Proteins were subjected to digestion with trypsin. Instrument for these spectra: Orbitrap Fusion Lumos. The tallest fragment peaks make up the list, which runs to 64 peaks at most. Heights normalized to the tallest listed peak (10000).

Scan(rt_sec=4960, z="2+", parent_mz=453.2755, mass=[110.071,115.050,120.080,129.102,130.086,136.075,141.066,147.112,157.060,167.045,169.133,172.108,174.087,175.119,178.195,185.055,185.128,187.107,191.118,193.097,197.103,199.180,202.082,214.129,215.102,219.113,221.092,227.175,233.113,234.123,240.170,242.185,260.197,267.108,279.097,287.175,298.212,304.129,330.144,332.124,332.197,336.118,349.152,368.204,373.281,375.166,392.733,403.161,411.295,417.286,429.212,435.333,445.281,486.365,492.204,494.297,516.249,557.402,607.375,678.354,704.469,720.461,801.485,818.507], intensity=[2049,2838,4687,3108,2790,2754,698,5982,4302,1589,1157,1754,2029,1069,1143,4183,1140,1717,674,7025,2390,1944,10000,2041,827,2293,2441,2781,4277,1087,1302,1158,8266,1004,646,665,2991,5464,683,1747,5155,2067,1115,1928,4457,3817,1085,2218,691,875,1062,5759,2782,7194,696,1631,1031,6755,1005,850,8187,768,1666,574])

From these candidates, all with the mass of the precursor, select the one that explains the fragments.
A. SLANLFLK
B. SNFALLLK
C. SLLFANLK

B

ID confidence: 99%
Annotation:
b2 202.082
y2 260.197
y6 704.469
y4 486.365
y5 557.402
y1 147.112
int. FAL 332.197
Imm-F 120.080
y3 373.281
b2-NH3 185.055
y1-H2O 129.102
int. ALL 298.212
y1-NH3 130.086
int. FALL 445.281
int. LL 227.175
int. FA 219.113
b4-NH3 403.161
a2 174.087
int. LL-CO 199.180
b3-NH3 332.124
y7-NH3 801.485
y2-H2O 242.185
int. AL 185.128
b3 349.152
b5-NH3 516.249
int. ALLL 411.295
int. FA-CO 191.118
y7 818.507